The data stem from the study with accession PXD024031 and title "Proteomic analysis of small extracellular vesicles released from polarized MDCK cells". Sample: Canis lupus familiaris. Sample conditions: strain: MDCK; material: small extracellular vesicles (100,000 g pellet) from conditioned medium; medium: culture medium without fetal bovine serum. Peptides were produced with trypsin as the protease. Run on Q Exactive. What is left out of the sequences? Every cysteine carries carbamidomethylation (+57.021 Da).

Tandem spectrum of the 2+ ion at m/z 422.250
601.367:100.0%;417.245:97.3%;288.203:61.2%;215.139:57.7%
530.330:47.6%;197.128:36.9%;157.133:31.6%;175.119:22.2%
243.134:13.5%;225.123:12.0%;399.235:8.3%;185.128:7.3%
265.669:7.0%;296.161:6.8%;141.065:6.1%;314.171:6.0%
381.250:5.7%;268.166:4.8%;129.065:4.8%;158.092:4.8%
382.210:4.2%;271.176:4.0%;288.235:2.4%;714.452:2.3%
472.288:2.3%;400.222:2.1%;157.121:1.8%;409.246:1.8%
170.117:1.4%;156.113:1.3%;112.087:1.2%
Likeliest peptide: ELAIELR, 0.98
Formula: C37H66N10O12; Bond coverage: 6 of 6; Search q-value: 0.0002; Precursor neutral mass: 842.485 Da; Order taken from the database: none
Peaks accounted for:
601.367:100.0% <y5>;417.245:97.3% <y3>;288.203:61.2% <y2>;215.139:57.7% <a2>
530.330:47.6% <y4>;197.128:36.9% <?>;157.133:31.6% <internal LA-CO>;175.119:22.2% <y1>
243.134:13.5% <b2>;225.123:12.0% <b2-H2O>;399.235:8.3% <y3-H2O>;185.128:7.3% <internal LA>
265.669:7.0% <y4²⁺>;296.161:6.8% <b3-H2O>;141.065:6.1% <?>;314.171:6.0% <b3>
381.250:5.7% <?>;268.166:4.8% <?>;129.065:4.8% <?>;158.092:4.8% <y1-NH3>
382.210:4.2% <?>;271.176:4.0% <y2-NH3>;288.235:2.4% <?>;714.452:2.3% <y6>
472.288:2.3% <?>;400.222:2.1% <y3-NH3>;157.121:1.8% <?>;409.246:1.8% <b4-H2O>
170.117:1.4% <?>;156.113:1.3% <?>;112.087:1.2% <imm(R-NH3)>